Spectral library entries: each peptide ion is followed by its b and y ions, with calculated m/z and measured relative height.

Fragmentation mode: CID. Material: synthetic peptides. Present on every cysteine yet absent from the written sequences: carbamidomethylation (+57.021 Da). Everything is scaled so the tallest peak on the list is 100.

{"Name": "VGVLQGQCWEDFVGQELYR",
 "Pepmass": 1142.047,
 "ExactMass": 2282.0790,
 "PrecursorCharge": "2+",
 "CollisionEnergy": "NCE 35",
 "msms": [[338.182, 3, "y2"], [369.250, 1, "b4"], [451.266, 10, "y3"], [497.308, 4, "b5"], [554.330, 1, "b6"], [580.309, 16, "y4"], [628.301, 1, "y10++"], [682.388, 6, "b7"], [708.367, 8, "y5"], [721.341, 1, "y11++"], [765.389, 100, "y6"], [842.419, 4, "b8"], [864.457, 25, "y7"], [865.386, 12, "y13++"], [893.896, 1, "y14++"], [957.926, 14, "y15++"], [1011.526, 29, "y8"], [1014.468, 21, "y16++"], [1028.498, 5, "b9"], [1064.002, 2, "y17++"], [1092.513, 3, "y18++"], [1126.553, 23, "y9"], [1157.541, 3, "b10"], [1255.595, 20, "y10"], [1272.568, 14, "b11"], [1419.636, 9, "b12"], [1441.675, 17, "y11"], [1518.705, 26, "b13"], [1575.726, 1, "b14"], [1601.705, 19, "y12"], [1703.785, 6, "b15"], [1729.764, 4, "y13"], [1786.785, 20, "y14"], [1832.827, 3, "b16"], [1914.844, 3, "y15"], [1945.911, 3, "b17"]]}

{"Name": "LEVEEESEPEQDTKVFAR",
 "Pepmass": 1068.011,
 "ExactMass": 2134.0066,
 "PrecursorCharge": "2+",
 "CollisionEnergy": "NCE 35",
 "msms": [[342.202, 1, "b3"], [393.224, 5, "y3"], [471.245, 2, "b4"], [492.293, 6, "y4"], [595.812, 3, "y10++"], [600.288, 2, "b5"], [620.388, 3, "y5"], [703.849, 3, "y12++"], [721.436, 22, "y6"], [729.330, 3, "b6"], [816.362, 3, "b7"], [822.368, 1, "b14++"], [832.892, 7, "y14++"], [836.462, 7, "y7"], [871.902, 1, "b15++"], [897.413, 7, "y15++"], [945.405, 9, "b8"], [945.436, 9, "b16++"], [946.947, 13, "y16++"], [964.521, 8, "y8"], [1011.469, 2, "y17++"], [1042.458, 1, "b9"], [1093.564, 2, "y9"], [1171.500, 1, "b10"], [1190.616, 100, "y10"], [1299.559, 1, "b11"], [1319.659, 12, "y11"], [1406.691, 21, "y12"], [1414.586, 3, "b12"], [1515.633, 1, "b13"], [1535.734, 7, "y13"], [1643.728, 1, "b14"], [1664.776, 2, "y14"], [1742.797, 6, "b15"], [1793.819, 1, "y15"], [1889.865, 1, "b16"], [1892.887, 1, "y16"], [1960.902, 1, "b17"]]}

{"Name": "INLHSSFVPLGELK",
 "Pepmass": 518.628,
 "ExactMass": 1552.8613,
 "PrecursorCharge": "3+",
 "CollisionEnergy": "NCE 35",
 "msms": [[147.113, 1, "y1"], [228.134, 1, "b2"], [260.197, 5, "y2"], [280.176, 1, "y5++"], [283.158, 1, "b5++"], [326.674, 1, "b6++"], [328.703, 100, "y6++"], [341.218, 1, "b3"], [378.237, 5, "y7++"], [389.239, 1, "y3"], [400.208, 2, "b7++"], [446.261, 9, "y4"], [449.743, 50, "b8++"], [451.771, 1, "y8++"], [478.277, 1, "b4"], [495.287, 1, "y9++"], [498.269, 5, "b9++"], [538.803, 1, "y10++"], [559.345, 5, "y5"], [565.309, 1, "b5"], [583.322, 1, "b11++"], [607.332, 1, "y11++"], [647.843, 3, "b12++"], [652.341, 1, "b6"], [656.398, 97, "y6"], [663.874, 6, "y12++"], [704.385, 1, "b13++"], [720.896, 2, "y13++"], [755.466, 2, "y7"], [799.410, 8, "b7"], [898.478, 36, "b8"], [902.535, 1, "y8"], [995.531, 1, "b9"], [1076.599, 1, "y10"], [1108.615, 1, "b10"]]}

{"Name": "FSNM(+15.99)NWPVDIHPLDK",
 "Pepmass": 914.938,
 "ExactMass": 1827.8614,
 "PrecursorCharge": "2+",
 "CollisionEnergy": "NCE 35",
 "msms": [[262.140, 1, "y2"], [349.151, 1, "b3"], [375.224, 2, "y3"], [419.227, 1, "y7++"], [472.277, 38, "y4"], [496.186, 2, "b4"], [517.287, 1, "y9++"], [609.336, 15, "y5"], [610.229, 8, "b5"], [610.327, 8, "y10++"], [667.349, 1, "y11++"], [679.303, 1, "b11++"], [722.420, 30, "y6"], [740.866, 3, "y12++"], [784.372, 1, "b13++"], [796.308, 23, "b6"], [797.888, 11, "y13++"], [837.446, 19, "y7"], [841.885, 8, "b14++"], [893.361, 2, "b7"], [936.515, 2, "y8"], [992.429, 5, "b8"], [1033.568, 100, "y9"], [1107.456, 12, "b9"], [1219.647, 12, "y10"], [1220.541, 16, "b10"], [1333.690, 6, "y11"], [1357.599, 34, "b11"], [1454.652, 1, "b12"], [1480.725, 1, "y12"], [1567.736, 2, "b13"], [1594.768, 1, "y13"], [1682.763, 2, "b14"]]}

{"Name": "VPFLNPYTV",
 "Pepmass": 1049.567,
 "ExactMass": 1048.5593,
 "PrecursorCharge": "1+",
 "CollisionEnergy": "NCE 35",
 "msms": [[344.197, 6, "b3"], [382.197, 1, "y3"], [457.281, 5, "b4"], [479.250, 23, "y4"], [571.324, 100, "b5"], [593.293, 16, "y5"], [668.377, 4, "b6"], [706.377, 6, "y6"], [831.440, 25, "b7"], [853.445, 4, "y7"], [932.488, 24, "b8"], [950.498, 17, "y8"]]}

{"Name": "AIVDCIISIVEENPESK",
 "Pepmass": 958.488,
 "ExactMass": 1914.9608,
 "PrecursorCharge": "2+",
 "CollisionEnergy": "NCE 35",
 "msms": [[284.197, 1, "b3"], [363.187, 1, "y3"], [399.224, 2, "b4"], [460.240, 28, "y4"], [466.222, 4, "y8++"], [559.254, 4, "b5"], [566.280, 1, "y10++"], [574.283, 32, "y5"], [622.822, 1, "y11++"], [672.339, 19, "b6"], [679.364, 1, "y12++"], [703.326, 23, "y6"], [759.379, 2, "y13++"], [785.423, 28, "b7"], [816.893, 1, "y14++"], [832.368, 69, "y7"], [872.455, 9, "b8"], [931.437, 100, "y8"], [985.539, 11, "b9"], [1044.521, 24, "y9"], [1084.607, 26, "b10"], [1131.553, 86, "y10"], [1213.650, 9, "b11"], [1244.637, 42, "y11"], [1342.692, 18, "b12"], [1357.721, 7, "y12"], [1456.735, 20, "b13"], [1517.752, 6, "y13"], [1553.788, 1, "b14"], [1632.779, 7, "y14"], [1682.831, 3, "b15"], [1731.847, 2, "y15"], [1769.863, 2, "b16"]]}

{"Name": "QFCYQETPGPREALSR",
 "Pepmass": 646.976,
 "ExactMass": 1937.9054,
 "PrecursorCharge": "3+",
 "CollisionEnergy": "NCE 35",
 "msms": [[188.121, 1, "y3++"], [262.151, 1, "y2"], [276.134, 8, "b2"], [288.161, 1, "y5++"], [366.212, 1, "y6++"], [375.235, 3, "y3"], [414.738, 4, "y7++"], [436.165, 3, "b3"], [443.249, 9, "y8++"], [446.272, 4, "y4"], [491.775, 75, "y9++"], [542.299, 100, "y10++"], [575.315, 3, "y5"], [599.228, 11, "b4"], [606.820, 98, "y11++"], [670.849, 88, "y12++"], [727.287, 2, "b5"], [731.416, 1, "y6"], [747.328, 2, "b12++"], [752.381, 92, "y13++"], [828.469, 1, "y7"], [832.396, 69, "y14++"], [839.388, 26, "b14++"], [856.329, 12, "b6"], [882.904, 1, "b15++"], [885.490, 1, "y8"], [905.931, 5, "y15++"], [957.377, 1, "b7"], [982.543, 1, "y9"], [1054.430, 1, "b8"], [1083.591, 1, "y10"]]}

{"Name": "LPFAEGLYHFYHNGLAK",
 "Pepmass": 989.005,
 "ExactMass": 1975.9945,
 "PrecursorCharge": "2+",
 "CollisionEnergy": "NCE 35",
 "msms": [[358.213, 2, "b3"], [388.255, 3, "y4"], [429.250, 6, "b4"], [502.298, 11, "y5"], [514.764, 1, "b9++"], [558.292, 15, "b5"], [588.298, 1, "b10++"], [615.314, 12, "b6"], [639.357, 19, "y6"], [681.851, 2, "y11++"], [710.362, 9, "y12++"], [728.398, 13, "b7"], [738.359, 3, "b12++"], [774.883, 11, "y13++"], [795.380, 6, "b13++"], [802.421, 28, "y7"], [810.402, 39, "y14++"], [823.891, 40, "b14++"], [880.433, 68, "b15++"], [883.936, 44, "y15++"], [891.461, 26, "b8"], [915.952, 91, "b16++"], [932.462, 64, "y16++"], [949.489, 80, "y8"], [1028.520, 35, "b9"], [1086.548, 100, "y9"], [1175.588, 29, "b10"], [1249.611, 75, "y10"], [1338.652, 36, "b11"], [1362.695, 9, "y11"], [1419.717, 50, "y12"], [1475.711, 29, "b12"], [1548.759, 15, "y13"], [1589.754, 12, "b13"], [1619.797, 12, "y14"], [1646.775, 5, "b14"]]}

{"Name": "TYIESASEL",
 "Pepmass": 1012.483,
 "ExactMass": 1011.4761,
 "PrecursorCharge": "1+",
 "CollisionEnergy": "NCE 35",
 "msms": [[348.177, 1, "y3"], [378.202, 2, "b3"], [419.214, 1, "y4"], [506.246, 12, "y5"], [507.245, 12, "b4"], [594.277, 8, "b5"], [635.288, 16, "y6"], [665.314, 39, "b6"], [748.372, 17, "y7"], [752.346, 25, "b7"], [881.389, 100, "b8"], [911.436, 1, "y8"]]}

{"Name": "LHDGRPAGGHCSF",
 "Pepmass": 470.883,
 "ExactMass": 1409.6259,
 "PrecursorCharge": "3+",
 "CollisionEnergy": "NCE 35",
 "msms": [[166.086, 8, "y1"], [251.150, 53, "b2"], [253.118, 14, "y2"], [290.154, 4, "b5++"], [304.118, 2, "y5++"], [338.680, 1, "b6++"], [366.177, 11, "b3"], [368.148, 1, "y7++"], [374.198, 4, "b7++"], [402.709, 1, "b8++"], [413.149, 16, "y3"], [423.199, 2, "b4"], [431.220, 1, "b9++"], [494.725, 1, "y9++"], [499.749, 43, "b10++"], [523.235, 33, "y10++"], [550.208, 1, "y4"], [579.300, 2, "b5"], [579.765, 26, "b11++"], [580.749, 100, "y11++"], [607.229, 1, "y5"], [623.281, 10, "b12++"], [649.278, 11, "y12++"], [664.251, 1, "y6"], [676.353, 1, "b6"], [735.288, 1, "y7"], [747.390, 1, "b7"], [804.411, 1, "b8"], [832.341, 3, "y8"], [861.433, 1, "b9"], [998.492, 1, "b10"], [1045.463, 1, "y10"], [1160.490, 1, "y11"]]}